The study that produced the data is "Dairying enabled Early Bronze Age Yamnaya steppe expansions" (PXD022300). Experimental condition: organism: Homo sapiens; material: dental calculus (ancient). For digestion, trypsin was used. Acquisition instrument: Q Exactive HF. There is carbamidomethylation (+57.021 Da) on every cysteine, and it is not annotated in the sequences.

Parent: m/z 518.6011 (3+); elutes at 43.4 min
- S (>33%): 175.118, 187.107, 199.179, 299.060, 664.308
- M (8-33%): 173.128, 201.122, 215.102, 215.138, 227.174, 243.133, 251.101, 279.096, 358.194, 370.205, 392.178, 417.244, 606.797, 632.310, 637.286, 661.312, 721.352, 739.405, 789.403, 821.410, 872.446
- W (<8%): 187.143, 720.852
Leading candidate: LLDYLM[Oxidation]KEDIER
Probability correct: 99%
Mods: oxidation on M6; Chemical formula: C68H112N16O23S; Calculated mass: 1552.7807 Da; Share of listed intensity explained: 66%; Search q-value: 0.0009
Fragment matches: 175.118 [y1]; 199.179 [a2]; 215.138 [int. IE-CO]; 227.174 [b2]; 243.133 [int. IE]; 251.101 [int. DY-CO]; 279.096 [int. DY]; 392.178 [int. LDY]; 417.244 [y3]; 606.797 [y9(2+)]; 632.310 [y10-CH4SO(2+)]; 661.312 [y5]; 664.308 [y10(2+)]; 720.852 [y11(2+)]; 789.403 [y6]; 872.446 [y7-CH4SO]